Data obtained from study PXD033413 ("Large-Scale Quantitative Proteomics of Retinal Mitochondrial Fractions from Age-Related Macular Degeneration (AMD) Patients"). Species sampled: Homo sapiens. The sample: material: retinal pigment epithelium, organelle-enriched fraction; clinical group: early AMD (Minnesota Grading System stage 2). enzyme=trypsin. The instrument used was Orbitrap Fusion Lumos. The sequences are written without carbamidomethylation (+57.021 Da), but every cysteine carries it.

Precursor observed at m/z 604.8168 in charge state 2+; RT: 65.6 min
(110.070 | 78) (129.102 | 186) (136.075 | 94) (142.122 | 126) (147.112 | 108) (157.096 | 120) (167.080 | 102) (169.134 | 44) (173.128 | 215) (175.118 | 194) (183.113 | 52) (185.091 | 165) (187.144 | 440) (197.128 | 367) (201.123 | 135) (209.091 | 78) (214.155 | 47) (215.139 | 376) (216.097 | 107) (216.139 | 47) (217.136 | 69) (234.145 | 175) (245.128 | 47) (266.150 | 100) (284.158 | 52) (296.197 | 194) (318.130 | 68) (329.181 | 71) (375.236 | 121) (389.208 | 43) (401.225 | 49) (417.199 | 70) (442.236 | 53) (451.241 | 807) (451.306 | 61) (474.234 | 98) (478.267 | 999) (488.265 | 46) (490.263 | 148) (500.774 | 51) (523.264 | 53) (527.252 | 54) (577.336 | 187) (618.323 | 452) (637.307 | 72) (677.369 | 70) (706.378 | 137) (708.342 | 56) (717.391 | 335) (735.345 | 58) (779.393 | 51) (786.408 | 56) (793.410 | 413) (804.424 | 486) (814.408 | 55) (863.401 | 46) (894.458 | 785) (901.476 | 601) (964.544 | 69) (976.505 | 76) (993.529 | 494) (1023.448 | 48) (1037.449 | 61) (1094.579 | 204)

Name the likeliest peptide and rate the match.
(pyro)-QPVPSVQDTVR, very strong

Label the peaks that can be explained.
y1 175.12; b2 209.09; y3 375.24; y8-H2O 2+ 442.24; y8 2+ 451.24; b5-H2O 474.23; y4 490.26; y9 2+ 500.77; y5 618.32; y6 717.39; y7-H2O 786.41; y7 804.42; y8 901.48
Probably co-isolated: ITVTSEVPFSK [z=2] - y1 147.11; b2 215.14; y2 234.15; y4 478.27; y5 577.34; y6 706.38; y7 793.41; y8 894.46; y9 993.53; y10 1094.58